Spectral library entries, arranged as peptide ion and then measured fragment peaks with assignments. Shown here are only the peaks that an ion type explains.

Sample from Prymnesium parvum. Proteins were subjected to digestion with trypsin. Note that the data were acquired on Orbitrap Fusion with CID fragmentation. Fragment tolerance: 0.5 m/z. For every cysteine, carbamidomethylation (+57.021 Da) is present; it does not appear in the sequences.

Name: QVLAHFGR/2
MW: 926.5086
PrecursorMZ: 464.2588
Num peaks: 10
228.1 57 b_2
341.2 20 b_3
379.2 50 y_3
412.3 21 b_4
455.3 999 parent-H2O^2
516.3 63 y_4
587.3 39 y_5
588.4 18 y_5 iso1
700.4 122 y_6
701.4 54 y_6 iso1
Confidence in the match: high

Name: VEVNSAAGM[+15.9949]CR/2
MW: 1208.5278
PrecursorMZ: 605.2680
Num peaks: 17
175.2 155 y_1
201.2 160 a_2
229.1 710 b_2
328.3 254 b_3
335.2 333 y_2
442.2 201 b_4
491.2 293 y_9^2
539.2 999 y_4
582.3 227 b_6-H2O
583.3 435 b_6-NH3
584.1 136 b_6-NH3 iso1
654.2 296 b_7-NH3
671.4 236 b_7
681.3 237 y_6
768.2 248 y_7
882.5 140 y_8
981.3 279 y_9
Confidence in the match: high

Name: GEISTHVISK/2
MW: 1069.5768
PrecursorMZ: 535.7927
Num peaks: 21
187.1 116 b_2
216.1 59 y_2-H2O
234.2 226 y_2
272.1 65 a_3
300.2 98 b_3
347.3 123 y_3
359.2 72 a_4
386.3 63 y_7^2
387.2 88 b_4
442.7 884 y_8^2
446.3 180 y_4
507.3 39 y_9^2
526.8 697 parent-H2O^2
583.3 172 y_5
625.4 111 b_6
684.3 313 y_6
724.3 123 b_7
771.5 999 y_7
837.5 364 b_8
884.6 275 y_8
924.5 161 b_9
Confidence in the match: high

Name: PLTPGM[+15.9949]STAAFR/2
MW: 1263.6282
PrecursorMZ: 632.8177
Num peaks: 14
183.2 48 a_2
211.1 123 b_2
294.2 28 b_3-H2O
312.2 309 b_3
477.2 140 y_9^2
518.7 119 y_10-H2O^2
527.7 345 y_10^2
623.8 754 parent-H2O^2
652.4 32 y_6
773.4 24 a_8
799.5 21 y_7
856.4 34 y_8
953.5 999 y_9
1054.5 244 y_10
Confidence in the match: high